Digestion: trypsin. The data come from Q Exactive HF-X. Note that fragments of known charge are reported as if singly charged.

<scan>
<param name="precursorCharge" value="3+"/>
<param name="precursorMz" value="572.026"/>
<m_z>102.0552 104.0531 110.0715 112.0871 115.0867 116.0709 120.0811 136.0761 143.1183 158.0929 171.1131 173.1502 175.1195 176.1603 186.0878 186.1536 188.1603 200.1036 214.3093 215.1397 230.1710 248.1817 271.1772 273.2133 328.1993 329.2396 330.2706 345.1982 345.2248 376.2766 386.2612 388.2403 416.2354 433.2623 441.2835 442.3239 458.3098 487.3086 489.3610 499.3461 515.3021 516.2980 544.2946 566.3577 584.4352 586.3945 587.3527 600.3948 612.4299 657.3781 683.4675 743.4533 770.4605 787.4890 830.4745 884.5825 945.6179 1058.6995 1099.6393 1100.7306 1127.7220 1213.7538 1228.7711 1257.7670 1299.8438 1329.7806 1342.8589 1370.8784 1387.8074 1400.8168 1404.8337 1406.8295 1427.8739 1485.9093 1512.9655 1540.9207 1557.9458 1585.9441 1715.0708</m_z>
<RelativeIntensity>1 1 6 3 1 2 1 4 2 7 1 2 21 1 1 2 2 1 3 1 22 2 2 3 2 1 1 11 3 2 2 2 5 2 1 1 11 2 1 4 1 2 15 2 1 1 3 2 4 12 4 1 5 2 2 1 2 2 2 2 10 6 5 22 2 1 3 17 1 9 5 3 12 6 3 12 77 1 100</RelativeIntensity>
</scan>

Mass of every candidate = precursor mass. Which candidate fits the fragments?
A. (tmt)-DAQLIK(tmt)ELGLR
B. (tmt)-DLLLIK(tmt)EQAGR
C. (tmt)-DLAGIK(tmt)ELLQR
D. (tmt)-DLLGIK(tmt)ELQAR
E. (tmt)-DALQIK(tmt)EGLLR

A, i.e. (tmt)-DAQLIK(tmt)ELGLR. Matched b and y ions per candidate: 10 for A, 2 for B, 2 for C, 3 for D and 8 for E.

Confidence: 0.99
Assigned peaks:
Imm-E: 102.0552
Imm-R-NH3: 112.0871
y1-NH3: 158.0929
y1: 175.1195
cleaved tag: 230.1710
y2-NH3: 271.1772
y3-NH3: 328.1993
b1: 345.1982
y3: 345.2248
a2: 388.2403
b2: 416.2354
y4-NH3: 441.2835
y4: 458.3098
a3: 516.2980
b3: 544.2946
precursor-NH3 3+: 566.3577
LIK(tmt) internal: 584.4352
y5: 587.3527
IK(tmt)E internal: 600.3948
b4: 657.3781
b5: 770.4605
b6: 1127.7220